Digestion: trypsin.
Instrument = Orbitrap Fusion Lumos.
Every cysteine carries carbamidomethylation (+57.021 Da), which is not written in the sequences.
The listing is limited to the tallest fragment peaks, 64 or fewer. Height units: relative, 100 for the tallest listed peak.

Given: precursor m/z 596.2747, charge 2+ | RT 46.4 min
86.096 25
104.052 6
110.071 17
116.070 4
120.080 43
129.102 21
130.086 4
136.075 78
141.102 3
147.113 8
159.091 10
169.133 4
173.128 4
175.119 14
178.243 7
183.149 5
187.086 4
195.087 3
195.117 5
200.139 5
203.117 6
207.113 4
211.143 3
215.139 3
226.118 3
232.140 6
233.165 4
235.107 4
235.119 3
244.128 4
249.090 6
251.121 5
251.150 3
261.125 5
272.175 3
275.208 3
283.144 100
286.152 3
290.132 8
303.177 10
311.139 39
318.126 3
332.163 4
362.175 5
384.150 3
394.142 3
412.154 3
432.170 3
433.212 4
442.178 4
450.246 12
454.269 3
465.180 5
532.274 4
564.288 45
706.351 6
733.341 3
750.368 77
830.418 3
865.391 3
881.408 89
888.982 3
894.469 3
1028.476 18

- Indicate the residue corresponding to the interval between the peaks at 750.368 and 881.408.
  A difference of 131.040 is observed; it matches methionine (M), residue mass 131.040.

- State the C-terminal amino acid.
  R (arginine).

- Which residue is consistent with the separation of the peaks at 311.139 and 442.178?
  The residue mass of methionine (M) is 131.040, which matches the gap of 131.039.

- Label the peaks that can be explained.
  imm(M) (104.052), imm(F) (120.080), imm(Y) (136.075), imm(W) (159.091), y1 (175.119), y2 (232.140), a2 (283.144), y3-NH3 (286.152), int MW-CO (290.132), y3 (303.177), b2 (311.139), int MW (318.126), int MWN (432.170), b3 (442.178), y4 (450.246), y5 (564.288), y6-NH3 (733.341), y6 (750.368), y7 (881.408), y8 (1028.476)

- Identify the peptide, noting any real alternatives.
  * YFMWNFAGR (prob. 99%)

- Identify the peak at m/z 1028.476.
  mz=1028.476; ion=y8; description=the last 8 residues (FMWNFAGR), charge 1+

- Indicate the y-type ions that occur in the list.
  y1, y2, y3, y4, y5, y6, y7 and y8.

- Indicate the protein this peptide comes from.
  Uncharacterized protein (CTM46_09460, A0A2D3LMC5), residues 507 to 515 (shared; other genes: 13).